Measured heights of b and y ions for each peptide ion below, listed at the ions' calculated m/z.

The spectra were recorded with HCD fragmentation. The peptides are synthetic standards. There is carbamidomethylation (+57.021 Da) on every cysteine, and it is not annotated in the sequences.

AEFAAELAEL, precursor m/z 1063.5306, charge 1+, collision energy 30
201.087 83 b2
332.182 11 y3
348.155 85 b3
419.193 100 b4
490.230 67 b5
619.272 83 b6
732.356 55 b7
803.393 16 b8

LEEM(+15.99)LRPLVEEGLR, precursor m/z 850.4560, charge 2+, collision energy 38
175.119 47 y1
243.134 29 b2
288.203 3 y2
345.224 43 y3
372.177 15 b3
456.761 3 y8(2+)
474.267 33 y4
499.771 1 b8(2+)
519.212 2 b4
534.812 4 y9(2+)
591.354 14 y10(2+)
603.310 11 y5
664.871 3 y11(2+)
702.378 10 y6
729.393 6 y12(2+)
788.397 3 b6
815.462 5 y7
912.515 100 y8
1097.602 2 b9
1226.645 2 b10
1355.688 2 b11
1412.709 2 b12

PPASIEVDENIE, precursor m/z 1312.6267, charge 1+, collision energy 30
195.113 9 b2
266.150 25 b3
353.182 44 b4
466.266 43 b5
595.309 100 b6
694.377 57 b7
809.404 89 b8
938.447 38 b9
1052.490 44 b10
1165.573 36 b11
1215.574 9 y11

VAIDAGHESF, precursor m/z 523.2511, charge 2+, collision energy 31
166.086 14 y1
171.113 92 b2
284.197 7 b3
519.220 22 y4
576.241 29 y5
647.278 50 y6
762.305 100 y7
875.389 80 y8
946.427 48 y9

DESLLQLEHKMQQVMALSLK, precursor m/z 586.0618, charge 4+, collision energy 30
147.113 25 y1
245.077 92 b2
260.197 5 y2
332.109 13 b3
347.229 18 y3
460.313 7 y4
531.350 30 y5
552.637 4 y14(3+)
595.323 13 y15(3+)
633.018 66 y16(3+)
638.859 13 y11(2+)
662.391 49 y6
670.713 23 y17(3+)
699.723 100 y18(3+)
707.389 39 y12(2+)
761.459 21 y7
771.910 17 y13(2+)
828.452 47 y14(2+)
889.518 13 y8
892.482 30 y15(2+)
949.024 28 y16(2+)
1017.576 6 y9
1148.617 7 y10
1276.712 6 y11

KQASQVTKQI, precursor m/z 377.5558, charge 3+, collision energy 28
132.102 24 y1
208.119 2 b4(2+)
245.155 6 y4(2+)
257.161 13 b2
260.160 53 y2
272.148 4 b5(2+)
328.198 34 b3
388.255 30 y3
415.230 35 b4
489.303 100 y4
500.283 10 b9(2+)
543.289 88 b5
588.372 30 y5
642.357 13 b6
743.405 13 b7
871.500 13 b8

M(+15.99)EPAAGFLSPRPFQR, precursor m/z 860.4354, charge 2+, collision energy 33
175.119 18 y1
277.085 7 b2
547.299 11 y4
722.396 100 y13(2+)
786.918 7 y14(2+)
800.453 7 y6

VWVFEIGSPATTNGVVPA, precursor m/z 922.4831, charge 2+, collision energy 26
187.108 100 y2
286.176 11 y3
385.223 5 b3
532.292 2 b4
661.334 5 b5
774.419 9 b6
831.440 2 b7
918.472 6 b8
926.494 5 y10
1070.548 1 y12
1086.562 2 b10
1187.609 3 b11
1288.657 1 b12
1459.743 4 y15
1558.811 5 y16
1657.858 8 b16

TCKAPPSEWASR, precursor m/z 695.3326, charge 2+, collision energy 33
175.119 5 y1
262.086 27 b2
262.151 2 y2
390.181 9 b3
416.701 2 y7(2+)
461.218 36 b4
465.227 25 y8(2+)
519.267 4 y4
558.270 1 b5
564.793 5 y10(2+)
644.809 2 y11(2+)
735.342 2 y6
832.395 11 y7
929.448 100 y8
1000.485 31 y9
1128.580 10 y10

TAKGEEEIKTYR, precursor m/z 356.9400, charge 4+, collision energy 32
173.092 3 b2
175.119 47 y1
284.166 7 y4(2+)
338.182 28 y2
340.708 6 y5(2+)
358.208 6 b4
439.230 100 y3
469.751 8 y7(2+)
534.272 5 y8(2+)
562.783 35 y9(2+)
567.325 78 y4
626.830 6 y10(2+)
680.409 34 y5
809.452 19 y6
938.494 16 y7

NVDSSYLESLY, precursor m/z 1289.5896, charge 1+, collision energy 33
214.119 100 b2
295.165 10 y2
329.146 53 b3
416.178 44 b4
503.210 38 b5
666.273 58 b6
779.357 61 b7
908.400 18 b8

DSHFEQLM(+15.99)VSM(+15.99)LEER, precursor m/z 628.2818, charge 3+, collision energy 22
175.119 6 y1
304.162 9 y2
340.125 2 b3
347.165 3 y5(2+)
372.651 8 b6(2+)
390.681 27 y6(2+)
429.193 23 b7(2+)
433.204 16 y3
440.216 21 y7(2+)
487.194 3 b4
502.711 100 b8(2+)
513.733 25 y8(2+)
546.288 25 y4
552.245 26 b9(2+)
570.275 14 y9(2+)
595.761 20 b10(2+)
616.236 3 b5
634.305 2 y10(2+)
669.279 5 b11(2+)
693.324 27 y5
725.821 6 b12(2+)
744.295 28 b6
780.356 71 y6
790.342 4 b13(2+)
857.379 28 b7
879.424 51 y7
1004.414 24 b8
1026.459 11 y8
1103.483 8 b9

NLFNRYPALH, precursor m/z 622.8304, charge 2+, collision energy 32
156.077 100 y1
228.134 8 b2
269.161 14 y2
375.203 4 b3
437.251 7 y4
509.267 5 y8(2+)
645.347 8 b5
808.410 5 b6
870.458 8 y7
976.500 22 b8
1017.526 20 y8
1089.584 34 b9